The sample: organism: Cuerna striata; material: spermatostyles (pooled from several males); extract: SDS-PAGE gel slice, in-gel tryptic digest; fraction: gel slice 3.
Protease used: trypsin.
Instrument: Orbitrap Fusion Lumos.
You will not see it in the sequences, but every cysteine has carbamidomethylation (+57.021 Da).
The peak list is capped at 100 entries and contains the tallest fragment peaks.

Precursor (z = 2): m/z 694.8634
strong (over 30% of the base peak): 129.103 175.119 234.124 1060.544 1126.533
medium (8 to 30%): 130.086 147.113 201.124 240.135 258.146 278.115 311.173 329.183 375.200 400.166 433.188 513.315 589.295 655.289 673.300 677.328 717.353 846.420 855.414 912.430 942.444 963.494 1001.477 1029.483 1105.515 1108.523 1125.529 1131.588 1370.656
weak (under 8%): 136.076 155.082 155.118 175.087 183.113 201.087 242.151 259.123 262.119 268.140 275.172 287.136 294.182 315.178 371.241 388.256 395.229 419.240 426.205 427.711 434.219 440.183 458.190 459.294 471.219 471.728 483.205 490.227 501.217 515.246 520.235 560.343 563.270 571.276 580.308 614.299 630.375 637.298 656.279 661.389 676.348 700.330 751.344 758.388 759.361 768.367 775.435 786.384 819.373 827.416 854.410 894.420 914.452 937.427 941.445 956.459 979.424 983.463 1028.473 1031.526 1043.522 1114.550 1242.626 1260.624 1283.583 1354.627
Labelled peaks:
y1 +K	147.113
y2 +Q	275.172
y3 +L	388.256
y4 +A	459.294
y5 +T	560.343
y6 +T	661.389
y7 +N	775.435
y9 +GM	963.494
y10 +P	1060.544
y11 +A	1131.588
y12 +E	1260.624
b2 +KE	258.146
b3 +A	329.183
b6 +PGM	614.299
b10	1001.477
b11 +L	1114.550
b12 +Q	1242.626
y1-H2O	129.103
y1-NH3	130.086
y10-NH3	1043.522
b2-H2O	240.135
b3-H2O	311.173
b9-H2O	912.430
b10-H2O	983.463
int. PGMN	400.166
int. PGMNT	501.217
Putative peptide: KEAPGMNTTALQK
ID confidence: confident, 99%
Mods: none
Elemental formula: C58H101N17O20S
Calculated mass: 1387.7129 Da
Matched intensity: 32%
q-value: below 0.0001
Residues the ladder does not order: G5-M6
Likely interfering peptide: NFPSSHQVDAER (2+, m/z 693.82): y1 175.119, b2 262.119, y3 375.200, y4 490.227, y5 589.295, y6 717.353, y7 854.410, y8 941.445, y9 1028.473, y10 1125.529